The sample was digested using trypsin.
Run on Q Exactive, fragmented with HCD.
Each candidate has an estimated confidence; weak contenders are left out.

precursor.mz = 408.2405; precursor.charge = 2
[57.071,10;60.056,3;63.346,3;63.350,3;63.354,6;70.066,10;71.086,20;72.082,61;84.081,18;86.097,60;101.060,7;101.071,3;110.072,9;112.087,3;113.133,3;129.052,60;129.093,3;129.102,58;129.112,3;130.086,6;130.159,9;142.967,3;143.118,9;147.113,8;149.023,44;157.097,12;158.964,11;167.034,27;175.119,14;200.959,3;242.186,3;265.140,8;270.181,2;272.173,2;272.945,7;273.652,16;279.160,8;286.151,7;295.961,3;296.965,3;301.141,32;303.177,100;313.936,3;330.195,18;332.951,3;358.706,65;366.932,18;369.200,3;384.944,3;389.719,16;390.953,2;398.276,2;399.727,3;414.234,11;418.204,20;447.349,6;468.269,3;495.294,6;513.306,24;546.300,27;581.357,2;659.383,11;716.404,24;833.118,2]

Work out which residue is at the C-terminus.
R, that is, arginine.

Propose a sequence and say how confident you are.
  VGLKDQR (prob. 99%)

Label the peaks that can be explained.
imm. V	72.082
imm. K-NH3	84.081
imm. L/I	86.097
imm. Q	101.071
imm. R-NH3	112.087
a2	129.102
imm. R	129.112
b2	157.097
y1	175.119
a3	242.186
y4-NH3++	265.140
b3	270.181
y4++	273.652
y2-NH3	286.151
y2	303.177
y5++	330.195
y6++	358.706
b4	398.276
p-NH3++	399.727
internal-GLKD	414.234
y3	418.204
b5-H2O	495.294
b5	513.306
y4	546.300
y5	659.383
y6	716.404

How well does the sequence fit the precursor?
The error is +0.4 ppm, given a calculated m/z of 408.2403.

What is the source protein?
Chromosome transmission fidelity protein 18 homolog (CHTF18, Q8WVB6), residues 577 to 583.